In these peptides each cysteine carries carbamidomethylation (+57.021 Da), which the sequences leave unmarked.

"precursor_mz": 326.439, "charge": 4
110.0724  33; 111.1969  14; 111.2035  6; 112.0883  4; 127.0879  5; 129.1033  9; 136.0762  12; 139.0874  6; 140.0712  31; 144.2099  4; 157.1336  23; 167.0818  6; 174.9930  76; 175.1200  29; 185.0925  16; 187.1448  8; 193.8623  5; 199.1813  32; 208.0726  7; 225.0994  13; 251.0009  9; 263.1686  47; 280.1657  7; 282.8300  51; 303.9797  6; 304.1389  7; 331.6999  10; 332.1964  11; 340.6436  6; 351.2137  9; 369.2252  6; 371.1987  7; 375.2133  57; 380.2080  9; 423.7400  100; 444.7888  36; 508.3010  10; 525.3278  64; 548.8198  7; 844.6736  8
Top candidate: ETLLPSHPPRR - 99%
PTMs: none
Monoisotopic mass: 1301.7204 Da
Matched intensity: 56%
Protein: Gamma-tubulin complex component 6 (TUBGCP6, Q96RT7)
Precursor neutral mass: 1301.727 Da
Residues the ladder does not order: E1-L4, P8-R10
Labelled peaks:
423.7400 → y(7)(2+)
525.3278 → y(4)
375.2133 → y(6)(2+)
282.8300 → y(7)(3+)
263.1686 → y(4)(2+)
110.0724 → imm. H
175.1200 → y(1)
185.0925 → int(PS)
225.0994 → int(SH)
508.3010 → y(4)-NH3
331.6999 → y(5)(2+)
351.2137 → int(PPR)
167.0818 → int(PS-H2O)
112.0883 → imm. R-NH3

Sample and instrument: Taxonomy: Homo sapiens. Protein digestion was performed with trypsin. Note that fragmentation was by HCD.